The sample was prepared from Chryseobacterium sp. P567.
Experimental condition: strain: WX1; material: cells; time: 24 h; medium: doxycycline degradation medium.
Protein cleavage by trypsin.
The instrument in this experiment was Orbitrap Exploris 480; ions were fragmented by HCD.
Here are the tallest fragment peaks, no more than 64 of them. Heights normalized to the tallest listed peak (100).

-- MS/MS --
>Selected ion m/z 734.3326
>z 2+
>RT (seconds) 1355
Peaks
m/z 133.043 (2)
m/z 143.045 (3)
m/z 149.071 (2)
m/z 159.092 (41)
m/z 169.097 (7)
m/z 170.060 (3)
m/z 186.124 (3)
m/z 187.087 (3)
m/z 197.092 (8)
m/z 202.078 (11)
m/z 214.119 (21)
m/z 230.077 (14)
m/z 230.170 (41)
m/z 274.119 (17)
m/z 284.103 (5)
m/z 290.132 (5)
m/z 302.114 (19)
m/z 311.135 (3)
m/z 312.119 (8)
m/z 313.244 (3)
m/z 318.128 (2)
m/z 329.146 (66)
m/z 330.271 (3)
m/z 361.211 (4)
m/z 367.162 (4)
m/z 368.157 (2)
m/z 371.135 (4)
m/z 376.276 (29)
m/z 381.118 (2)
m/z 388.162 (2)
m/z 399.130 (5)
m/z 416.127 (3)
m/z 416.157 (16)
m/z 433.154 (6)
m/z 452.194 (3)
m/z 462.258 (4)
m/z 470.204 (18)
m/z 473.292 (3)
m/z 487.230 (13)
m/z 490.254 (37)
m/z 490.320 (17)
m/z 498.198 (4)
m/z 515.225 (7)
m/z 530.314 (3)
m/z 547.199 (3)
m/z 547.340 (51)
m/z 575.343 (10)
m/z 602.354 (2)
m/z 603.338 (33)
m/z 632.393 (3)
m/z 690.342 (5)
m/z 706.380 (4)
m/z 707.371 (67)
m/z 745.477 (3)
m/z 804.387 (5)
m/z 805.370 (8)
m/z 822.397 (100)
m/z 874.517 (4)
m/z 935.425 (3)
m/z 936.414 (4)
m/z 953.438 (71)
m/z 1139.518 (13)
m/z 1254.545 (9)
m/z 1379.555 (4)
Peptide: VNDWMDC[Carbamidomethyl]GNK[TMT6plex] - secure
Modified residues: carbamidomethylation on C7 and a TMT 6/10/11-plex tag on K10
Elemental formula: C58[13C]4H95N16[15N]O20S2
Monoisotopic mass: 1466.6485 Da
Error: +1.4 ppm
Intensity explained: 78%
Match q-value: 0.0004
Measured neutral mass: 1466.651 Da
Interpreted peaks: 133.043: imm C(cam), 159.092: imm W, 186.124: a2, 197.092: b2-NH3, 214.119: b2, 230.077: internal-ND, 230.170: tag ion, 274.119: internal-DW-CO, 290.132: internal-WM-CO, 302.114: internal-DW, 311.135: b3-H2O, 312.119: b3-NH3, 318.128: internal-WM, 329.146: b3, 376.276: y1, 416.157: internal-NDW, 433.154: internal-DWM, 473.292: y2-NH3, 487.230: a4, 490.320: y2, 498.198: b4-NH3, 515.225: b4, 530.314: y3-NH3, 547.199: internal-NDWM, 547.340: y3, 690.342: y4-NH3, 707.371: y4, 804.387: y5-H2O, 805.370: y5-NH3, 822.397: y5, 935.425: y6-H2O, 936.414: y6-NH3, 953.438: y6, 1139.518: y7, 1254.545: y8